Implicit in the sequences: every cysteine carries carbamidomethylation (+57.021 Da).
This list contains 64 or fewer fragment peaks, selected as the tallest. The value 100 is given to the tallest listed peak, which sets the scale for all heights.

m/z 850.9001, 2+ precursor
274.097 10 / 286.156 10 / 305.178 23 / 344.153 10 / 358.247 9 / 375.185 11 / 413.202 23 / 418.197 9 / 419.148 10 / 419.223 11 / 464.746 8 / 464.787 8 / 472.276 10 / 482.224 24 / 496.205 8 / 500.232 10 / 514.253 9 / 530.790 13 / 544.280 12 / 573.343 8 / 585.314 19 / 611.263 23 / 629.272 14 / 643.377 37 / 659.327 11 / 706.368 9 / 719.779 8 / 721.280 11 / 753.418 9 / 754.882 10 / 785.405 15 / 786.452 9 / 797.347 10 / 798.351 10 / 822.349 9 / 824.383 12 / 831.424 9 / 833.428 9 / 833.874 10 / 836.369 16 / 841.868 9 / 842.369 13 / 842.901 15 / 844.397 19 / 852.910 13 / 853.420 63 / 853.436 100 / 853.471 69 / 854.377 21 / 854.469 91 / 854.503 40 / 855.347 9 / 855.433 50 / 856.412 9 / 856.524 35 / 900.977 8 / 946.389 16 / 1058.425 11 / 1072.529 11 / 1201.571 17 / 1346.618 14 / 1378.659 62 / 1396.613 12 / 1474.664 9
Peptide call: [Delta:H(2)C(2)]-ISEGSEGEDQPQITGK (prob. 40%); alternatively something unlisted (prob. 60%)
Precursor neutral mass: 1699.786 Da
Peak labels:
| m/z | ion |
|---|---|
| 643.377 | y6 |
| 482.224 | b5-H2O |
| 611.263 | b6-H2O |
| 305.178 | y3 |
| 413.202 | b4 |
| 1201.571 | y11 |
| 629.272 | b6 |
| 1396.613 | b13 |
| 1058.425 | b10 |
| 1072.529 | y10 |
| 500.232 | b5 |
| 797.347 | b8-H2O |
| 1474.664 | y14 |
| 753.418 | y7-H2O |

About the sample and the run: The specimen is from Arabidopsis thaliana. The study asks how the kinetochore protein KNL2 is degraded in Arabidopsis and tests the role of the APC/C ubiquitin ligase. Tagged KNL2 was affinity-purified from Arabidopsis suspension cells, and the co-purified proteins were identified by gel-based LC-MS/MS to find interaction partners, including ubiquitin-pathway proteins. Sample conditions: extract: IgG bead affinity purification, in-gel tryptic digest. Digested with trypsin. The spectra were recorded on maXis.